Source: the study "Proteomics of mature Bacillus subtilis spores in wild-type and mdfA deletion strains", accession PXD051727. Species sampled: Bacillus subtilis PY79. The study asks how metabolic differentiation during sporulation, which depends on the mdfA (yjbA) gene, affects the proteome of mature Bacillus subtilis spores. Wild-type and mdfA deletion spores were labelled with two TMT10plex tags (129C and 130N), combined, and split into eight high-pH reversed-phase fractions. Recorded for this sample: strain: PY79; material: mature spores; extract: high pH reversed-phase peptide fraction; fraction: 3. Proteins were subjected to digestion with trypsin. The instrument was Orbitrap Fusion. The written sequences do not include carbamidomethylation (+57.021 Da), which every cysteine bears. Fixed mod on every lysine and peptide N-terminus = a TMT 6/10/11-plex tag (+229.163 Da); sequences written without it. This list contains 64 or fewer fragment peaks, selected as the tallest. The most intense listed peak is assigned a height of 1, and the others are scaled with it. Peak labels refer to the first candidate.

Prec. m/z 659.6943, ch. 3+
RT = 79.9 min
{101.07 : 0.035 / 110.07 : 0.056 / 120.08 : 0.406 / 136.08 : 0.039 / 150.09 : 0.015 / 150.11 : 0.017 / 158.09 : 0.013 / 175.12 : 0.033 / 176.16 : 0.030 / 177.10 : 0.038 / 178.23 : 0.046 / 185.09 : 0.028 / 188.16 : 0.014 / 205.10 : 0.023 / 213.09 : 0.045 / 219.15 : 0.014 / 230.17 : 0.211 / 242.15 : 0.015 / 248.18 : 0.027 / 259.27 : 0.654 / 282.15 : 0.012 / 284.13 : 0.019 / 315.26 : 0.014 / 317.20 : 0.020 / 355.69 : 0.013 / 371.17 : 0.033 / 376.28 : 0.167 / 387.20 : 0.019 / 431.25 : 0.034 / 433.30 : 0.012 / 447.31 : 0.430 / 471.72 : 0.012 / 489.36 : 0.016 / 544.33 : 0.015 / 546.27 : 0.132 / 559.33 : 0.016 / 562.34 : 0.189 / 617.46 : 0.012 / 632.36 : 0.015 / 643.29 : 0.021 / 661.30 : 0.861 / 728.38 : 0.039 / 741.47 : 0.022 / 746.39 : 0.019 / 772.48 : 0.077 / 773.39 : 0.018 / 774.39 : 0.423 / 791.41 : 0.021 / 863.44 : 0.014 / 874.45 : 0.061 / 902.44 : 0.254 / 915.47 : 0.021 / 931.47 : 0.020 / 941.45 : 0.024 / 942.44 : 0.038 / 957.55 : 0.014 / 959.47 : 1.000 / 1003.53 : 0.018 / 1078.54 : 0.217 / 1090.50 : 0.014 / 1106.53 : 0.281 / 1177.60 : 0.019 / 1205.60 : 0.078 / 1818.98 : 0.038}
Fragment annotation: y1 +K (376.28) | y2 +A (447.31) | y3 +D (562.34) | y5 +IP (772.48) | b1 +S (317.20) | b2 +N (431.25) | b3 +D (546.27) | b4 +D (661.30) | b5 +L (774.39) | b6 +Q (902.44) | b7 +G (959.47) | b8 +F (1106.53) | b9 +V (1205.60) | y3-H2O (544.33) | b4-H2O (643.29) | b7-H2O (941.45) | b7-NH3 (942.44) | a5 (746.39) | a6 (874.45) | a7 (931.47) | a8 (1078.54) | a9 (1177.60) | int(GF-CO) (177.10) | int(PD-CO) (185.09) | int(GF) (205.10) | int(PD) (213.09) | int(LQ) (242.15) | int(PDA) (284.13) | imm. Q (101.07) | imm. F (120.08) | tag ion (230.17)
Best match: SNDDLQGFVIPDAK
Estimated confidence: 99%
Mods: only the fixed ones
Molecular formula: C82[13C]8H143N19[15N]2O28
Calculated mass: 1976.0621 Da
Error: -0.5 ppm
From protein: Arginine-binding extracellular protein ArtP (artP, P54535)
Protein positions: 197-210
Neutral mass: 1976.061 Da
Order taken from the database: I10-P11